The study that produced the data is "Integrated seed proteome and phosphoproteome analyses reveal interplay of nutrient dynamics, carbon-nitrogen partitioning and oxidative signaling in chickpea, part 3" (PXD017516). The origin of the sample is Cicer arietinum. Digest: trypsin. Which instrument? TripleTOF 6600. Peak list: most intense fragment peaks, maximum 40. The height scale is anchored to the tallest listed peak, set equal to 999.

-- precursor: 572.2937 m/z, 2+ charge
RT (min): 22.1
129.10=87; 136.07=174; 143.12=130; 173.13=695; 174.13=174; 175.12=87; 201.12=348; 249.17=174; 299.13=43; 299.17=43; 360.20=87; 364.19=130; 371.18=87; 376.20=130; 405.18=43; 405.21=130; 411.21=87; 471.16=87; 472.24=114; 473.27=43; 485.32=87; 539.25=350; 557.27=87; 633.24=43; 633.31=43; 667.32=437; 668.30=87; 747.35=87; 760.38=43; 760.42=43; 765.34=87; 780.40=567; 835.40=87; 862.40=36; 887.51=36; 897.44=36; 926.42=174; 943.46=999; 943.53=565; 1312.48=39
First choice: TVYIQYSNR (0.50); alternatively TVYLQYSNR (0.50)
Observed mass: 1142.573 Da
Peak annotations (top candidate): y1 175.12, y3 376.20, y4 539.25, y5 667.32, y6 780.40, y7 943.46, y7(2+) 472.24, b2 201.12, b3 364.19, y7-NH3 926.42, a2 173.13, int. YIQ 405.21, immonium Y 136.07